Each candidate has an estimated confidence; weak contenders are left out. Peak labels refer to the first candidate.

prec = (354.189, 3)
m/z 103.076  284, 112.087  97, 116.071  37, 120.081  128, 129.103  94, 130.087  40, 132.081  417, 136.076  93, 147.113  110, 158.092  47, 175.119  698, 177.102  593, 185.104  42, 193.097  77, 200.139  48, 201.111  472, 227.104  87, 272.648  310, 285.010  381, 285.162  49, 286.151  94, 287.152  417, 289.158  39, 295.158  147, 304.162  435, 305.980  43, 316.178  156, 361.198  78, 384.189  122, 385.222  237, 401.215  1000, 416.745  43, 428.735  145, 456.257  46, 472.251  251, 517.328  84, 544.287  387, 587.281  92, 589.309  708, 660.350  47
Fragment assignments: 112.09 is imm(R-NH3), 120.08 is imm(F), 158.09 is y1-NH3, 175.12 is y1, 177.10 is a1, 201.11 is y3++, 227.10 is int(PE), 286.15 is y2-H2O, 295.16 is b4++, 304.16 is y2, 361.20 is b2, 384.19 is y3-NH3, 385.22 is int(RLD), 401.22 is y3, 428.74 is y7++, 456.26 is int(RLDA), 472.25 is y4, 587.28 is y5, 589.31 is b4, 660.35 is b5
Candidate: (cam)-FRLDAPER
Estimated confidence: 90%
Cleavages seen: 7 of 7
Measured neutral mass: 1059.545 Da
Stretches of unproven order: none

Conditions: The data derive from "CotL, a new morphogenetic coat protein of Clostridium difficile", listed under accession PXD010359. In terms of species, the sample is from Clostridioides difficile 630. Sample details: strain: 630; material: spores; extract: total spore proteins, urea 8 M. The digest was prepared with trypsin. Spectra were acquired by HCD fragmentation; the instrument was Q Exactive HF.